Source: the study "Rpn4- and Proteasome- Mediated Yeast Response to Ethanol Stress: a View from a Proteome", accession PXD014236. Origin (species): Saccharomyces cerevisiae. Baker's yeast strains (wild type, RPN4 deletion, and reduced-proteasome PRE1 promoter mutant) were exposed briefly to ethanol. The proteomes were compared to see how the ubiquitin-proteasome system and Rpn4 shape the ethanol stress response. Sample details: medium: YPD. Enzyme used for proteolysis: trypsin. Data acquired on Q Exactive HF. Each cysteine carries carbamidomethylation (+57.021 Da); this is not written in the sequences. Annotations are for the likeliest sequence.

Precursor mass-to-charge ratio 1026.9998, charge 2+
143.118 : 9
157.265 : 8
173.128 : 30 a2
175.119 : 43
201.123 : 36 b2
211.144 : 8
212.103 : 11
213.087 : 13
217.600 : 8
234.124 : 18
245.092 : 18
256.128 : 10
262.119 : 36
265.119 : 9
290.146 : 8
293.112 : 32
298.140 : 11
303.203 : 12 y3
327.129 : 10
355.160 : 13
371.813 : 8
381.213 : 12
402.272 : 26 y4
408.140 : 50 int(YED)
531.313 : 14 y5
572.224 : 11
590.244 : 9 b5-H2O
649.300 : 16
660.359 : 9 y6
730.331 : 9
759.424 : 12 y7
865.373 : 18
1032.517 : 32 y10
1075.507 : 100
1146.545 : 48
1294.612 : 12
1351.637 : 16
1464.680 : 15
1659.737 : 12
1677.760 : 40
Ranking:
1) SLYEDLNSVGSEVEEVGVK (prob. 90%)
Mods: none | Theoretical neutral mass: 2051.9899 Da | Error: -2.4 ppm | Bonds covered: 7 of 18 | Protein match: Hypoxanthine-guanine phosphoribosyltransferase (HPT1, Q04178) | Organism: Saccharomyces cerevisiae | Termini: one end was not made by the enzyme | Order not fixed by the main ion series: S1-L2, Y3-V9, G10-E12, G17-K19